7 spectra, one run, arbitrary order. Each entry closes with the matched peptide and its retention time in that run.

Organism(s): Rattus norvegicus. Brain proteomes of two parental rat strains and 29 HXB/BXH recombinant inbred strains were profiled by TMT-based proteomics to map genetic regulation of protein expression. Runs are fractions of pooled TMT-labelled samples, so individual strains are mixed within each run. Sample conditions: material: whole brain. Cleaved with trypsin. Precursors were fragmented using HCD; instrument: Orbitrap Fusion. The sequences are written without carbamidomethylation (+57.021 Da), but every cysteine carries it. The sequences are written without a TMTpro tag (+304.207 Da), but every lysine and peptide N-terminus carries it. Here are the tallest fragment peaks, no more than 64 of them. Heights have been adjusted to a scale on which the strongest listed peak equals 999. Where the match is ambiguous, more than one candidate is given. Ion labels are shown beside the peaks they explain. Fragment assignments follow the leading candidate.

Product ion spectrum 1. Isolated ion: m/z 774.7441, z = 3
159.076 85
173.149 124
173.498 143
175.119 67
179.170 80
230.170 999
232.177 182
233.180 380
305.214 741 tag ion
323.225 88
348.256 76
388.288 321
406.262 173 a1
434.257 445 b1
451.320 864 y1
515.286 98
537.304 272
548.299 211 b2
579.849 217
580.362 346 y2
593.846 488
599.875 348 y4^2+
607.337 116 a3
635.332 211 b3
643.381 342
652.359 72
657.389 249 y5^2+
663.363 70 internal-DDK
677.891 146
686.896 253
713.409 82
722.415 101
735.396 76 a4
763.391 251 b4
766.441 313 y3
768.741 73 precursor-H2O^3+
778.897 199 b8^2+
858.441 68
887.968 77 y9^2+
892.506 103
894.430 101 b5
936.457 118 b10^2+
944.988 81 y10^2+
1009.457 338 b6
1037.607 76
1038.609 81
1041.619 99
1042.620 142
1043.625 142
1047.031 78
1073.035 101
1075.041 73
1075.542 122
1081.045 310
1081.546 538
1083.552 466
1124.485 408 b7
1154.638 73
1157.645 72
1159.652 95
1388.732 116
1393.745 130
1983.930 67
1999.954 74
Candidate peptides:
* ENSQMDDKWEK (99%)
Eluted at 43.0 min

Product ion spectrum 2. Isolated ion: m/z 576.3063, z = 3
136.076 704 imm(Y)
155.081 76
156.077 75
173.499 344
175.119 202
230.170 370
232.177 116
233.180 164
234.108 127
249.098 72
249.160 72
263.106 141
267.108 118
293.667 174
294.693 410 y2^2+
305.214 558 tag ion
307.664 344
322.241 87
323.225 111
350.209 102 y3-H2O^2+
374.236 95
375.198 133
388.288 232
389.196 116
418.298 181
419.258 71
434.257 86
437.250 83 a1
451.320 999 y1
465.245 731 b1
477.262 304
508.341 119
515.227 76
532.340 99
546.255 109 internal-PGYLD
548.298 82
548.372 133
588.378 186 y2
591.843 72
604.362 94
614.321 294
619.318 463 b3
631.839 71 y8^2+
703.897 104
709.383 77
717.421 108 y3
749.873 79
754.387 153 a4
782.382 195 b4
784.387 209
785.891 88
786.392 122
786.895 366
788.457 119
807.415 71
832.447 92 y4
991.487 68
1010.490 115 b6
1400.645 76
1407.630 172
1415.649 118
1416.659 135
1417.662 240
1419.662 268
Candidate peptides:
* CPGYLDEHK (99%)
Eluted at 31.6 min

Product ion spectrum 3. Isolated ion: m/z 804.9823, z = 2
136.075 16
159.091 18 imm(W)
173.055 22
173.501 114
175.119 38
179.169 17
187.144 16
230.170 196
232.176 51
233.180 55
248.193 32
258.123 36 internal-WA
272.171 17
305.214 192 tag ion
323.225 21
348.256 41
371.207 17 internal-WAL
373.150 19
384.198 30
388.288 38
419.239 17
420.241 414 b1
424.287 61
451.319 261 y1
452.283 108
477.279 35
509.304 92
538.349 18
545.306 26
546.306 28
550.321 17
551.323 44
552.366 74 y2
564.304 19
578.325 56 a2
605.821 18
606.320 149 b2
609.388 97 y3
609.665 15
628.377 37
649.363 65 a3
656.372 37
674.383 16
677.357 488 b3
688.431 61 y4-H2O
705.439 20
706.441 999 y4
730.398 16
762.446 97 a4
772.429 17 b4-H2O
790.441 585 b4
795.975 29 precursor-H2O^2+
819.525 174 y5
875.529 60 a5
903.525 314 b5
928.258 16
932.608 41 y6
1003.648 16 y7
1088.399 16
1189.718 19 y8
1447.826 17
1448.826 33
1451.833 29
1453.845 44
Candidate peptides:
* DWALLPGTK (99%)
Eluted at 83.4 min

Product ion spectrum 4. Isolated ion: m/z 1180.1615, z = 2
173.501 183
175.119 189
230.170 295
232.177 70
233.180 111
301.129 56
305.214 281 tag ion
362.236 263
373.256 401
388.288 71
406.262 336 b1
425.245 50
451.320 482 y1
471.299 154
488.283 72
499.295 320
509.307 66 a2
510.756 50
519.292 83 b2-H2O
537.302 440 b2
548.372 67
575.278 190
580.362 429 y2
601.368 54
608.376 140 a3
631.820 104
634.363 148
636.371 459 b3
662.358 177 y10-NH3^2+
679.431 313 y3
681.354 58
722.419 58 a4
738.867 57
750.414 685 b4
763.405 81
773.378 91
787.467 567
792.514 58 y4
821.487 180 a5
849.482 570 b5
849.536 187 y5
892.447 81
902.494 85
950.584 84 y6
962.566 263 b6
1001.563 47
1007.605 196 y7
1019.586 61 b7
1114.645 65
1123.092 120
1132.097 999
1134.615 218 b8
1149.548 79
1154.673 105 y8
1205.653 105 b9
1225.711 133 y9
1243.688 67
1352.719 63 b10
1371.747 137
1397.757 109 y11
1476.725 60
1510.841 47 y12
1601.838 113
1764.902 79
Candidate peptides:
* TMVNVLGDAFGTGIVEK (99%)
Eluted at 95.7 min

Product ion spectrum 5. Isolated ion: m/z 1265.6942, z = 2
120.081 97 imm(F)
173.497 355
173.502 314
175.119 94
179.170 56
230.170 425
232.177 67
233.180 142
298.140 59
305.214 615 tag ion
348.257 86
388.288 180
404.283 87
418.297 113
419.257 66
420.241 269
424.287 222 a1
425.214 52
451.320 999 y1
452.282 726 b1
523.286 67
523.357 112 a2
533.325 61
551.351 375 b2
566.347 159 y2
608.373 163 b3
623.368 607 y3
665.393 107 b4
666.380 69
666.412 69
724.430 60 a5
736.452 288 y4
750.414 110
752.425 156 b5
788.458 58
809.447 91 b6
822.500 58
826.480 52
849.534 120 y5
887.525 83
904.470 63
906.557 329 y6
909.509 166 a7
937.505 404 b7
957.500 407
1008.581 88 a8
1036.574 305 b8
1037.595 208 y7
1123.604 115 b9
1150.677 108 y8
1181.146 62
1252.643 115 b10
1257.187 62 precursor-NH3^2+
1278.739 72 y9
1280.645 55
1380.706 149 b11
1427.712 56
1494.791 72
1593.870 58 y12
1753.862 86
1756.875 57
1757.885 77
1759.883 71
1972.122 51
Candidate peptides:
* FVGGSGQVSEQIMGLLGDK (99%)
Eluted at 97.2 min

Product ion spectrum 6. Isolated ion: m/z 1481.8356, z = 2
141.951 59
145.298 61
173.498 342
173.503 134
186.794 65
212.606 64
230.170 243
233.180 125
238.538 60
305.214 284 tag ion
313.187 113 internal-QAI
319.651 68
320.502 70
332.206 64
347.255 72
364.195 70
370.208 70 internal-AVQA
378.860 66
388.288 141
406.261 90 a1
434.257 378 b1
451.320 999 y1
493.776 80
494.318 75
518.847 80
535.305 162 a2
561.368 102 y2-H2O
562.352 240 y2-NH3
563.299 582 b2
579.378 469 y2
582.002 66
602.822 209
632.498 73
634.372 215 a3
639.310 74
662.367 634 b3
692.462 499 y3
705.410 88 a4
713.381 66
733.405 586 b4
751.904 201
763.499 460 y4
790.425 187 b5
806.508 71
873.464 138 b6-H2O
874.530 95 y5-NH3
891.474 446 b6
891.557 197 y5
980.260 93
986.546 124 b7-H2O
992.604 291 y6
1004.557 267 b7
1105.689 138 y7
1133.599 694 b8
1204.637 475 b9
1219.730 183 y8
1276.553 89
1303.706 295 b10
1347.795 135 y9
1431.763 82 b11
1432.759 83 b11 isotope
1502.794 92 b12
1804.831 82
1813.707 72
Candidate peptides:
* EEVAGTLEAVQAIQNITQALQK (99%)
Eluted at 103.0 min

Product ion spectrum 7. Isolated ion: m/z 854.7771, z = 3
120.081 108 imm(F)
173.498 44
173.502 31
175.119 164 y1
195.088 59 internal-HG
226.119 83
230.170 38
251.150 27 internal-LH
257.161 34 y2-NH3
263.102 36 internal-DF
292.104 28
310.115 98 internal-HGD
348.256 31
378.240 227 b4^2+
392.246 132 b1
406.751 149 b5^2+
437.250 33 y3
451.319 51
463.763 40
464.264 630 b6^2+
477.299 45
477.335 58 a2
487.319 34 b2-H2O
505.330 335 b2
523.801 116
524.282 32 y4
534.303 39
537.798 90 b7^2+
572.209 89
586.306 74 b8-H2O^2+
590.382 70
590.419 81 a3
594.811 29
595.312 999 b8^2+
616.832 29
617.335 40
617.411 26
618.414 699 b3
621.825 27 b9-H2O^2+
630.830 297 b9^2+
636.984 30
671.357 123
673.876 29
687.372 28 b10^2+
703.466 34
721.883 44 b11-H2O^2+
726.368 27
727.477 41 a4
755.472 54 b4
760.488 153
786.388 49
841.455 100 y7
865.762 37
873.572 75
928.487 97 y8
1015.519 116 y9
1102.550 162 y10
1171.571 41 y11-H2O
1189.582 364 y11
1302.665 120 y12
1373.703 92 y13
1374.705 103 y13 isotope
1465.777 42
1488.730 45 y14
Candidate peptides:
* SLLHGDFDALSSSSGLFSYVR (99%)
Eluted at 94.3 min